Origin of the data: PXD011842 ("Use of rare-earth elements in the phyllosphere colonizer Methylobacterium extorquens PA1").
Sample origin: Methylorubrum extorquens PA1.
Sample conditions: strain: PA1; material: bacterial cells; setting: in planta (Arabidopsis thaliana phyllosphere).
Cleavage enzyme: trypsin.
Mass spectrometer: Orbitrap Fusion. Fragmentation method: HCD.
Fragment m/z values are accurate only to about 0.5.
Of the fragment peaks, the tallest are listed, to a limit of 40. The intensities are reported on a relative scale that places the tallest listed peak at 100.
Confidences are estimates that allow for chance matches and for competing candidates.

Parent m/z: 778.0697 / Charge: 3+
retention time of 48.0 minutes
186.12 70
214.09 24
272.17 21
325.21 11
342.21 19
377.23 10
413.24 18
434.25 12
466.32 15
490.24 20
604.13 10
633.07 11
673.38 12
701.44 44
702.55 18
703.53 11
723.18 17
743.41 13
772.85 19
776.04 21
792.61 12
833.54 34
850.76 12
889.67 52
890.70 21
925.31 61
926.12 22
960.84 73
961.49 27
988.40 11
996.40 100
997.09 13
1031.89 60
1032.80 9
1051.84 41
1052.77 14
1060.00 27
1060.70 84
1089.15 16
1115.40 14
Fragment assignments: y2 +PR 272.17, y4 +HG 466.32, y15²⁺ 889.67, y16²⁺ +A 925.31, y17²⁺ +A 960.84, y18²⁺ +A 996.40, y19²⁺ +Q 1060.00, b2 +NV 214.09, b3 +Q 342.21, b4 +A 413.24, b3-NH3 325.21, a2 186.12
Putative IDs:
1) NVQAAALDNQGRLWTVEHGPR (prob. 90%)
Cleavages seen: 7 of 20; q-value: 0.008; Measured neutral mass: 2331.187 Da; Residues whose order the peaks leave open: N1-V2, L7-E17, H18-G19, P20-R21